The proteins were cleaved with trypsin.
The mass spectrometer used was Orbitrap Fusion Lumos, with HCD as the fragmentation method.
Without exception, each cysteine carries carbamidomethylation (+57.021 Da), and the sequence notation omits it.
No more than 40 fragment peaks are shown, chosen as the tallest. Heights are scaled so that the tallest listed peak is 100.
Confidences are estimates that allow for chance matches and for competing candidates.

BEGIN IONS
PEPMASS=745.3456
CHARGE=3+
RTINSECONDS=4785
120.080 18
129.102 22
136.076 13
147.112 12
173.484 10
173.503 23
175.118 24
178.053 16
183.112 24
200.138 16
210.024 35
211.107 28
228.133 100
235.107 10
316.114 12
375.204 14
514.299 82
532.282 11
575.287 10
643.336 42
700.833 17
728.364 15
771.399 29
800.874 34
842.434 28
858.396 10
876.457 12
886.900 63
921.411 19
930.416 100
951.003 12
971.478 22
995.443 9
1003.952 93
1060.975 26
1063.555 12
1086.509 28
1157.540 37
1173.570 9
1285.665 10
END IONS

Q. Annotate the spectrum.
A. 175.118 [y1]; 514.299 [y4]; 643.336 [y5]; 771.399 [y6]; 842.434 [y7]; 971.478 [y8]; 1086.509 [y9]; 1157.540 [y10]; 700.833 [y12++]; 800.874 [y14++]; 858.396 [y15++]; 886.900 [y16++]; 930.416 [y17++]; 1003.952 [y18++]; 1060.975 [y19++]; 228.133 [b2]; 375.204 [b3]; 921.411 [y17-H2O++]; 995.443 [y18-NH3++]; 211.107 [b2-NH3]; 200.138 [a2]; 235.107 [internal FS]; 316.114 [internal DAE]; 120.080 [F immonium]

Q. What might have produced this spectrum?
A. {"LNFSGDAEDKADEAQEPLER": "99%"}

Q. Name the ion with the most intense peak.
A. The ion y17++ gives the peak at m/z 930.416; it corresponds to the last 17 residues (SGDAEDKADEAQEPLER), charge 2+.